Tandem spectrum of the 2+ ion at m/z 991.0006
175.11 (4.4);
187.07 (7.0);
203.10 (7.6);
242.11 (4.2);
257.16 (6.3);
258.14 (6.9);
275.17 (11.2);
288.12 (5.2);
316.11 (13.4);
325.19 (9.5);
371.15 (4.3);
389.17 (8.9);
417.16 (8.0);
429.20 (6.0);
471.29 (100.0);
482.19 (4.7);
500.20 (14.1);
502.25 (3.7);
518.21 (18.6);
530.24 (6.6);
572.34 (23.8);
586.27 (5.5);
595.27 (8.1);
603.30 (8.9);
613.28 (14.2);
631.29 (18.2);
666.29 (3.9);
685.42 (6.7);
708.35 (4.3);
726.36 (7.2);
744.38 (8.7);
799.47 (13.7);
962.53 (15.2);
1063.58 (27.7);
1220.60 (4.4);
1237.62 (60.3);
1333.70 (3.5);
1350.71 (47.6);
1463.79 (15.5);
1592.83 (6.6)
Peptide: TTGEEILC(pam)TYNLTPVQK [fairly high]
Modified residues: propionamide on C8
Formula: C86H141N21O30S
Calculated mass: 1979.9874 Da
Intensity explained: 93%
Protein match: Aconitate hydratase A (aco, O67656)
Measured neutral mass: 1979.987 Da
Stretches of unproven order: G3-E4, P14-V15, Q16-K17
Fragment assignments: y2 at 275.17; y4 at 471.29; y5 at 572.34; y6 at 685.42; y7 at 799.47; y8 at 962.53; y9 at 1063.58; y10 at 1237.62; y11 at 1350.71; y12 at 1463.79; y13 at 1592.83; b2 at 203.10; b4 at 389.17; b5 at 518.21; b6 at 631.29; b7 at 744.38; y2-H2O at 257.16; y2-NH3 at 258.14; y10-NH3 at 1220.60; b3-H2O at 242.11; b4-H2O at 371.15; b5-H2O at 500.20; b6-H2O at 613.28; b7-H2O at 726.36; a2 at 175.11; a6 at 603.30; int(GE) at 187.07; int(TGE) at 288.12; int(GEE) at 316.11; int(PVQ) at 325.19; int(TGEE) at 417.16; int(GEEI) at 429.20

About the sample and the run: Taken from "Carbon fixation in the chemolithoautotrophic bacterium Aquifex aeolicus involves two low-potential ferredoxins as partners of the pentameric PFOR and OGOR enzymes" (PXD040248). In terms of species, the sample is from Aquifex aeolicus. Recorded for this sample: strain: VF5; material: cells; medium: SME mineral medium with H2/CO2 and thiosulfate; time: late exponential phase; extract: soluble fraction. Proteins were subjected to digestion with trypsin. Instrument: Q Exactive (fragmentation by HCD).